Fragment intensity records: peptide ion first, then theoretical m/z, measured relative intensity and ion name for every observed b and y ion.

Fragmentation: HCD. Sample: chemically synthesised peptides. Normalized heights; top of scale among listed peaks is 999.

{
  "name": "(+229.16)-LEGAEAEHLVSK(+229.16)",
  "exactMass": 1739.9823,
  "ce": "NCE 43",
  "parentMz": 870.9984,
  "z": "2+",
  "productMz": [343.254, 376.276, 463.308, 472.297, 529.318, 533.772, 562.376, 600.355, 675.460, 729.398, 800.435, 812.519, 929.478, 1066.537, 1179.621],
  "abundance": [450, 420, 749, 450, 290, 130, 480, 310, 270, 679, 500, 230, 999, 450, 170],
  "ion": ["b(1)", "y(1)", "y(2)", "b(2)", "b(3)", "b(8)²⁺", "y(3)", "b(4)", "y(4)", "b(5)", "b(6)", "y(5)", "b(7)", "b(8)", "b(9)"]
}

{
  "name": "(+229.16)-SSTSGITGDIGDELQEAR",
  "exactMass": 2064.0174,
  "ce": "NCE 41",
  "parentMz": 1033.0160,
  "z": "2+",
  "productMz": [175.119, 246.156, 317.202, 375.199, 404.234, 503.257, 505.282, 592.314, 616.341, 649.335, 745.384, 762.419, 860.411, 863.467, 917.432, 920.489, 1030.516, 1035.516, 1145.543, 1148.600, 1202.565, 1205.621, 1303.612, 1320.648, 1416.697, 1449.691, 1473.718, 1560.750],
  "abundance": [759, 879, 559, 150, 410, 130, 310, 360, 460, 849, 999, 410, 70, 150, 120, 60, 649, 519, 30, 40, 80, 20, 80, 60, 20, 30, 40, 30],
  "ion": ["y(1)", "y(2)", "b(1)", "y(3)", "b(2)", "y(4)", "b(3)", "b(4)", "y(5)", "b(5)", "y(6)", "b(6)", "y(7)", "b(7)", "y(8)", "b(8)", "y(9)", "b(9)", "y(10)", "b(10)", "y(11)", "b(11)", "y(12)", "b(12)", "y(13)", "b(13)", "y(14)", "y(15)"]
}

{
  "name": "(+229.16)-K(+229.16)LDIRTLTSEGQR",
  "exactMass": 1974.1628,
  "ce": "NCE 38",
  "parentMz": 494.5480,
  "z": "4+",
  "productMz": [175.119, 294.218, 303.178, 350.760, 360.199, 362.246, 395.929, 408.273, 464.815, 467.306, 489.242, 496.317, 539.331, 558.338, 576.274, 580.823, 601.024, 638.336, 677.321, 694.878, 790.405, 837.004, 891.453],
  "abundance": [220, 50, 10, 30, 160, 60, 20, 999, 50, 30, 60, 30, 90, 80, 120, 939, 70, 20, 100, 10, 30, 10, 50],
  "ion": ["y(1)", "b(1)²⁺", "y(2)", "b(2)²⁺", "y(3)", "b(5)³⁺", "b(6)³⁺", "b(3)²⁺", "b(4)²⁺", "b(8)³⁺", "y(4)", "b(9)³⁺", "b(10)³⁺", "b(11)³⁺", "y(5)", "y(10)²⁺", "b(12)³⁺", "y(11)²⁺", "y(6)", "y(12)²⁺", "y(7)", "b(11)²⁺", "y(8)"]
}

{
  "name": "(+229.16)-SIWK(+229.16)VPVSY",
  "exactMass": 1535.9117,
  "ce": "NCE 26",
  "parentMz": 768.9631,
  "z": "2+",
  "productMz": [269.113, 317.202, 430.286, 465.234, 487.315, 536.850, 564.303, 585.376, 616.366, 634.910, 678.426, 921.561, 973.624, 1072.692, 1107.640, 1220.724],
  "abundance": [40, 100, 140, 250, 200, 979, 60, 60, 80, 999, 649, 60, 90, 270, 110, 70],
  "ion": ["y(2)", "b(1)", "b(2)", "y(4)", "b(4)²⁺", "b(5)²⁺", "y(5)", "b(6)²⁺", "b(3)", "b(7)²⁺", "b(8)²⁺", "y(6)", "b(4)", "b(5)", "y(7)", "y(8)"]
}

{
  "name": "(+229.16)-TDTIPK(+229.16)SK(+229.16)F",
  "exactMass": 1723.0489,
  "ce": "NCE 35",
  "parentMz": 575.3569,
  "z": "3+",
  "productMz": [166.086, 331.218, 446.245, 523.344, 532.847, 547.292, 557.847, 589.389, 601.363, 610.376, 639.913, 660.377, 697.426, 967.634, 1064.687],
  "abundance": [30, 120, 579, 90, 999, 360, 110, 140, 50, 140, 539, 320, 180, 20, 190],
  "ion": ["y(1)", "b(1)", "b(2)", "y(2)", "y(5)²⁺", "b(3)", "b(6)²⁺", "y(6)²⁺", "b(7)²⁺", "y(3)", "y(7)²⁺", "b(4)", "y(8)²⁺", "y(4)", "y(5)"]
}

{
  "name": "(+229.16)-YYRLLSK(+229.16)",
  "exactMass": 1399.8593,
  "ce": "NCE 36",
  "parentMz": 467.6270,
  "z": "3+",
  "productMz": [356.703, 376.276, 393.234, 463.308, 504.824, 556.297, 576.392, 689.476],
  "abundance": [333, 222, 222, 999, 111, 222, 444, 222],
  "ion": ["b(3)²⁺", "y(1)", "b(1)", "y(2)", "y(6)²⁺", "b(2)", "y(3)", "y(4)"]
}

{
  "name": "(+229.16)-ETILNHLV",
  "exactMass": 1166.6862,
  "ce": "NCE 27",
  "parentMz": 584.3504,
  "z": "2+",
  "productMz": [231.170, 368.229, 460.260, 469.269, 482.272, 525.811, 573.345, 686.429, 800.472, 937.530],
  "abundance": [40, 50, 20, 999, 20, 689, 30, 50, 280, 50],
  "ion": ["y(2)", "y(3)", "b(2)", "b(6)²⁺", "y(4)", "b(7)²⁺", "b(3)", "b(4)", "b(5)", "b(6)"]
}

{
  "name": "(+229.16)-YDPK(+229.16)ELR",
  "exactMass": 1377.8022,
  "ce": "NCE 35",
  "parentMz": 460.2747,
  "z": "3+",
  "productMz": [175.119, 288.203, 393.234, 436.282, 481.789, 493.795, 508.260, 546.310, 602.853],
  "abundance": [180, 120, 40, 999, 110, 20, 529, 210, 70],
  "ion": ["y(1)", "y(2)", "b(1)", "y(5)²⁺", "b(4)²⁺", "y(6)²⁺", "b(2)", "b(5)²⁺", "b(6)²⁺"]
}

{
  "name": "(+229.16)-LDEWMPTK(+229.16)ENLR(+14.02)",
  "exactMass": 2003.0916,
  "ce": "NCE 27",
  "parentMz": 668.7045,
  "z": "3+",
  "productMz": [189.135, 302.219, 343.254, 416.262, 458.281, 550.835, 587.324, 616.355, 709.395, 730.405, 773.403, 773.916, 794.926, 831.430, 851.947, 904.444, 908.489],
  "abundance": [689, 90, 230, 320, 909, 859, 539, 250, 669, 220, 380, 999, 400, 230, 250, 330, 519],
  "ion": ["y(1)", "y(2)", "b(1)", "y(3)", "b(2)", "y(7)²⁺", "b(3)", "y(8)²⁺", "y(9)²⁺", "b(8)²⁺", "b(4)", "y(10)²⁺", "b(9)²⁺", "y(11)²⁺", "b(10)²⁺", "b(5)", "b(11)²⁺"]
}